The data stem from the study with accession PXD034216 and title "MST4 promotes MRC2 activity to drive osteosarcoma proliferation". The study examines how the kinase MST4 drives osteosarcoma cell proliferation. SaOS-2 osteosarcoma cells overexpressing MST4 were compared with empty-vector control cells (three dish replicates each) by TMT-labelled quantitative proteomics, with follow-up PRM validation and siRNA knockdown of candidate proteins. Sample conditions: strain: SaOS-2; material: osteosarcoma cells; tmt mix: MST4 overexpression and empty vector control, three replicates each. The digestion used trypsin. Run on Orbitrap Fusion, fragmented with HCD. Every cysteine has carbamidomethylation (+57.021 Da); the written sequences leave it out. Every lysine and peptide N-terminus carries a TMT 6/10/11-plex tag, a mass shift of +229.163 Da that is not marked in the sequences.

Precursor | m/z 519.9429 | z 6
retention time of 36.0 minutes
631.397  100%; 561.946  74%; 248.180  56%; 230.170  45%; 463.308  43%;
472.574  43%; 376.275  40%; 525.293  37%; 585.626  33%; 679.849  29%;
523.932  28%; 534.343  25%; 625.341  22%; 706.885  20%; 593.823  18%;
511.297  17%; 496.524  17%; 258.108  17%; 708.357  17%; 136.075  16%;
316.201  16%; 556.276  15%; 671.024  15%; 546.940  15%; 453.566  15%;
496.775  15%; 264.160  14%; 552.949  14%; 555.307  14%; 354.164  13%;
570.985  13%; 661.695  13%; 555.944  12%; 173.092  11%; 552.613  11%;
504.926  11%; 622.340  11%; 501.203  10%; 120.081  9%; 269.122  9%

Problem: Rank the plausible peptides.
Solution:
- GRPAPGFHHGDGPGNAVQEIM(+15.99)IPASK, high

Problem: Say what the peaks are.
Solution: {"y1": 376.275, "y2": 463.308, "y3": 534.343, "y4": 631.397, "y4²⁺": 316.201, "b8²⁺": 525.293, "b9²⁺": 593.823, "b10²⁺": 622.340, "b11²⁺": 679.849, "b11³⁺": 453.566, "b12²⁺": 708.357, "b12³⁺": 472.574, "b13³⁺": 504.926, "b14³⁺": 523.932, "b15³⁺": 561.946, "b16³⁺": 585.626, "int QE": 258.108, "int PGN": 269.122, "F immonium": 120.081, "intact tag": 230.170}

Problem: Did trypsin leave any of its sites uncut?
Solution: No, none.

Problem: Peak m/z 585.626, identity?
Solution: m/z 585.626 is assigned as b16³⁺, that is, the first 16 residues (GRPAPGFHHGDGPGNA), charge 3+.

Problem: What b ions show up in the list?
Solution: b8, b9, b10, b11, b12, b13, b14, b15 and b16.

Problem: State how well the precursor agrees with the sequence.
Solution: Computed m/z 519.9445, giving -3.1 ppm error.